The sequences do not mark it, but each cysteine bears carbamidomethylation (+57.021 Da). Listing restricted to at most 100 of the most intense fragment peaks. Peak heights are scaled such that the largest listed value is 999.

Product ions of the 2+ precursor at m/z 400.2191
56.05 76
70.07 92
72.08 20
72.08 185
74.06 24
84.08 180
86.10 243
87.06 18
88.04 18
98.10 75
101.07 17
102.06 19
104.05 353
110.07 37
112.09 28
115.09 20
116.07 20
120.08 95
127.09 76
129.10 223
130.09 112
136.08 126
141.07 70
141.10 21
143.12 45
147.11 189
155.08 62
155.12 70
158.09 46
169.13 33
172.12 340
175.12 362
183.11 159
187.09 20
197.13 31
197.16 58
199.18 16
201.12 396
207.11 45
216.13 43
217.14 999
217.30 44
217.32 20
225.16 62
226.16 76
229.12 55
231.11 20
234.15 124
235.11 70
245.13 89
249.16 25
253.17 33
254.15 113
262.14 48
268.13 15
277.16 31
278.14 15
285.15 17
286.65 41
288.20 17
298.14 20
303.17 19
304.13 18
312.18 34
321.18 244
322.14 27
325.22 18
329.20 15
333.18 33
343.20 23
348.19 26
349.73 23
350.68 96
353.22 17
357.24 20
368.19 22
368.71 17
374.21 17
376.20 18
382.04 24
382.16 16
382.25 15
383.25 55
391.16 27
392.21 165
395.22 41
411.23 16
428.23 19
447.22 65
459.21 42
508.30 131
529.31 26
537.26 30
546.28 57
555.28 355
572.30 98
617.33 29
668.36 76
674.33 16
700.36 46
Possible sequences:
* [+26.0157]-VGAVNADK (confidence 25%)
Observed mass: 798.424 Da
Matched peaks:
72.08,Imm-V
84.08,Imm-K-NH3
87.06,Imm-N
88.04,Imm-D
98.10,a1
129.10,y1-H2O
130.09,y1-NH3
147.11,y1
155.12,a2
183.11,b2
226.16,a3
254.15,b3
262.14,y2
325.22,a4
333.18,y3
353.22,b4
447.22,y4
546.28,y5
617.33,y6
674.33,y7

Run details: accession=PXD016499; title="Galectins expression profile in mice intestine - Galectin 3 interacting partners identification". The sample was prepared from Mus musculus. Experimental condition: strain: C57BL/6; material: jejunum enterocytes. Protein digestion was performed with trypsin. Fragmentation was done with HCD.